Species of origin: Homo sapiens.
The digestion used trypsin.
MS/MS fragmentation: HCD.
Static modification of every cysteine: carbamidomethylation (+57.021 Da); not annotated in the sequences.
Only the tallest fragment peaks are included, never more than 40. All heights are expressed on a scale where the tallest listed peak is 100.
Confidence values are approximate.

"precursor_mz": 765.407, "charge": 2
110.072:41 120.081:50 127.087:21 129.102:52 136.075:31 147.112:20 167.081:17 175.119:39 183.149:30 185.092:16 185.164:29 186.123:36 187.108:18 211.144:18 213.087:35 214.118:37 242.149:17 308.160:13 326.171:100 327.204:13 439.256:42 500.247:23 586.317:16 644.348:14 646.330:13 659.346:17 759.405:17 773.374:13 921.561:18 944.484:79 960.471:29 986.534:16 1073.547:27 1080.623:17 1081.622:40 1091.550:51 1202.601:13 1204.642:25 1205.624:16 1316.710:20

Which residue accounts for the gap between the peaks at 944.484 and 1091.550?
Gap: 147.066 | Match: phenylalanine (F) | Residue mass: 147.068

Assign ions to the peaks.
147.112 → y1
500.247 → y4
944.484 → y8
1091.550 → y9
1204.642 → y10
213.087 → b2
326.171 → b3
439.256 → b4
586.317 → b5
129.102 → y1-H2O
1073.547 → y9-H2O
308.160 → b3-H2O
185.092 → a2
183.149 → int. PI-CO
211.144 → int. PI
110.072 → immonium H
120.081 → immonium F

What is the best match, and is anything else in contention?
DPILFPSFIHSQ[+0.9840]K (prob. 99%)

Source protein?
Catalase (CAT, P04040), residues 157 to 169.

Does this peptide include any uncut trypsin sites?
No missed cleavages.

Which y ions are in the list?
y1, y4, y8, y9 and y10.

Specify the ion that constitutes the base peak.
The peak at m/z 326.171 is the ion b3, which here means the first 3 residues (DPI), charge 1+.